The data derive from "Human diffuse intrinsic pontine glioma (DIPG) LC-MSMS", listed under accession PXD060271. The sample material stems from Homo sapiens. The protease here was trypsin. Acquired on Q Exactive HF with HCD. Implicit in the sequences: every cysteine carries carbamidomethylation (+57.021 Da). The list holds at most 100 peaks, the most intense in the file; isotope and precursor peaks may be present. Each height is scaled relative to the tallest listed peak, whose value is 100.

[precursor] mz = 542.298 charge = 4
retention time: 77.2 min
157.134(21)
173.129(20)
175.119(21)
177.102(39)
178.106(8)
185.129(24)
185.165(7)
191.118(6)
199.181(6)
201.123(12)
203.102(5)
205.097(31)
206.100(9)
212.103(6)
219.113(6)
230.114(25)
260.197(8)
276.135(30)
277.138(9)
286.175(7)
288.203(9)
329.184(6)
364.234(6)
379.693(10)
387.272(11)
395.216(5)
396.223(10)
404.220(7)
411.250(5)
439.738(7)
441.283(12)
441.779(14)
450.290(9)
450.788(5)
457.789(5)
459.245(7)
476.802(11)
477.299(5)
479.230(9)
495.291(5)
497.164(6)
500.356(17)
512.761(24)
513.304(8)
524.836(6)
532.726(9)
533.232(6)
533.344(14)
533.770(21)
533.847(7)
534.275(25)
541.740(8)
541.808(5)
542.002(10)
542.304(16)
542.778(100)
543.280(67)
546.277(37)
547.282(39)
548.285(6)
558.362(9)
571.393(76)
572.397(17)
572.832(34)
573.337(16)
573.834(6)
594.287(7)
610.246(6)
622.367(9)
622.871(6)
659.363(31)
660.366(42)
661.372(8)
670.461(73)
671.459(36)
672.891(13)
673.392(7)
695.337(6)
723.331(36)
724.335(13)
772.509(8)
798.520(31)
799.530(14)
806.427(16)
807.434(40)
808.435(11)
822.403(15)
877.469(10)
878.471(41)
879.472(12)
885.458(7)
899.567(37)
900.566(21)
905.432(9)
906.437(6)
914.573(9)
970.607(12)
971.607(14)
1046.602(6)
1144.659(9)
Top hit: ILHDDEVTVTEDKINALIK
Estimated probability: 0.90
Next best: none close
Mods: none | Theoretical neutral mass: 2165.1580 Da | Explained intensity: 15% | Backbone bonds with an ion: 9 of 18 | Protein match: Large ribosomal subunit protein P1 (RPLP1, P05386) | Organism: Homo sapiens | Cleavage: one end was not made by the enzyme
Explained peaks:
* 260.197 = y2 +IK
* 558.362 = y5 +NAL
* 914.573 = y8 +DKI
* 457.789 = y8++
* 1144.659 = y10 +TE
* 572.832 = y10++
* 622.367 = y11++ +V
* 672.891 = y12++ +T
* 364.234 = b3 +ILH
* 594.287 = b5 +DD
* 723.331 = b6 +E
* 822.403 = b7 +V
* 513.304 = y9-H2O++
* 905.432 = b8-H2O
* 199.181 = a2
* 695.337 = a6
* 573.337 = y10++ iso1
* 573.834 = y10++ iso2
* 622.871 = y11++ iso1
* 673.392 = y12++ iso1
* 724.335 = b6 iso1
* 906.437 = b8-H2O iso1